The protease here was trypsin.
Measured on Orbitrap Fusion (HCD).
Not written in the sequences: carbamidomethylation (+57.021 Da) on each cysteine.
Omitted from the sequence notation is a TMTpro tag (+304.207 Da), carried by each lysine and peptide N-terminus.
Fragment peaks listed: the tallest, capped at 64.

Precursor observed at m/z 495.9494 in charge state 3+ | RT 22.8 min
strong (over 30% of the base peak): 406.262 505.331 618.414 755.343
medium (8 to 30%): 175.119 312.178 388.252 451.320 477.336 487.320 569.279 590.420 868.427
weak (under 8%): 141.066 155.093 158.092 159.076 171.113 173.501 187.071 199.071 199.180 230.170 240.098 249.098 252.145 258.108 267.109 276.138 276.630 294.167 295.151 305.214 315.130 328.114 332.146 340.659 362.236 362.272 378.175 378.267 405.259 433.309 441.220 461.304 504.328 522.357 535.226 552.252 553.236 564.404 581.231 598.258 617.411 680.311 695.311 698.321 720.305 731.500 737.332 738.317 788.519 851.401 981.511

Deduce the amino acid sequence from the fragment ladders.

The precursor's neutral mass is 1484.826 Da, given m/z 495.9494 and charge 3+.

The y ions, taken from the C-terminus, build up from water plus a proton (19.018):
y1 175.119: +156.101 = R
y2 312.178: +137.059 = H
y3 441.220: +129.042 = E
y4 569.279: +128.059 = Q
y5 698.321: +129.042 = E
y6 755.343: +57.022 = G
y7 868.427: +113.084 = L/I
y8 981.511: +113.084 = L/I
Delta mass, final y ion to intact peptide (MH+): 504.32 = tentatively L/I + S, or T + V, after taking off the terminal +304.21, order unknown

The b-ion series, read from the N-terminus, with a start of 1.007 (one proton):
b1 406.262: +405.255 = T with the terminal +304.21
b2 505.331: +99.069 = V
b3 618.414: +113.083 = L/I
b4 731.500: +113.086 = L/I
b5 788.519: +57.019 = G

The matching peptide is TVIIGEQEHR; 1484.827 Da is its calculated mass. Telling L from I takes more than these masses.

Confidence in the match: 99%
Fragment ions: y1 175.119, y2 312.178, y3 441.220, y4 569.279, y5 698.321, y6 755.343, y6++ 378.175, y7 868.427, y8 981.511, b1 406.262, b2 505.331, b3 618.414, b4 731.500, b5 788.519, y1-NH3 158.092, y2-H2O 294.167, y2-NH3 295.151, y4-NH3 552.252, y4-H2O++ 276.138, y4-NH3++ 276.630, y5-H2O 680.311, y5-H2O++ 340.659, y6-H2O 737.332, y6-NH3 738.317, y7-NH3 851.401, b2-H2O 487.320, a1 378.267, a2 477.336, a3 590.420, int. GE-CO 159.076, int. IG 171.113, int. GE 187.071, int. EQ-H2O 240.098, int. EH-H2O 249.098, int. EQ 258.108, int. EH 267.109, int. GEQ 315.130, cleaved tag 305.214